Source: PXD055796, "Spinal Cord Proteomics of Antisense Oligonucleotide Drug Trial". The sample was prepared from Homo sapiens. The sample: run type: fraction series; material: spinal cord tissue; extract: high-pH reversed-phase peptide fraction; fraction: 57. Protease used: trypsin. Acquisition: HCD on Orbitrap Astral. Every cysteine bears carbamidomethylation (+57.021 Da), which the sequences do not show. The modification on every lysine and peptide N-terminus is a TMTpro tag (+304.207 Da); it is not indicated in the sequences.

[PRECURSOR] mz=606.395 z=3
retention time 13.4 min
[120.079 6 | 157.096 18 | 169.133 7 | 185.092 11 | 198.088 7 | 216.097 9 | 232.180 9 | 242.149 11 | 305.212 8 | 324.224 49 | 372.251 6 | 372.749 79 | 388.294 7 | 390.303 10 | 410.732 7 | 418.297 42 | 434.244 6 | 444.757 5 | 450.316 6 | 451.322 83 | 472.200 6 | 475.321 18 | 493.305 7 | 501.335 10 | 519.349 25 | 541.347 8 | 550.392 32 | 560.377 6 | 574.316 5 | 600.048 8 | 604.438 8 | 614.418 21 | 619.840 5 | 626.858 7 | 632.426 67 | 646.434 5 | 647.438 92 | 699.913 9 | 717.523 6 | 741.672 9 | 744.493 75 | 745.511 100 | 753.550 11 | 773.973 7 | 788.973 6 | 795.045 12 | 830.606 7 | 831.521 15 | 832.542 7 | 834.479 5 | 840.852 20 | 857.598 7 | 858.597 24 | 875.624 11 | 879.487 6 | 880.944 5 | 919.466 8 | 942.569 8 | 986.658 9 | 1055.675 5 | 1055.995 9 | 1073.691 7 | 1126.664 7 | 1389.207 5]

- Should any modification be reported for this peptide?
  No, none to report.

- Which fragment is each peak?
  [(451.32, "y1"), (550.39, "y2"), (647.44, "y3"), (324.22, "y3++"), (744.49, "y4"), (372.75, "y4++"), (831.52, "y5"), (418.30, "b1"), (519.35, "b2"), (632.43, "b3"), (745.51, "b4"), (858.60, "b5"), (986.66, "b6"), (1073.69, "b7"), (942.57, "y6-NH3"), (501.34, "b2-H2O"), (614.42, "b3-H2O"), (1055.68, "b7-H2O"), (390.30, "a1"), (604.44, "a3"), (717.52, "a4"), (830.61, "a5"), (157.10, "internal SP-CO"), (185.09, "internal SP"), (198.09, "internal QS-H2O"), (216.10, "internal QS"), (242.15, "internal LQ"), (305.21, "cleaved tag")]

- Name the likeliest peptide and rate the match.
  ITLLLQSPPVK 0.99

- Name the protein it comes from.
  E3 ubiquitin-protein ligase HECW2 (HECW2, Q9P2P5), residues 913 to 923.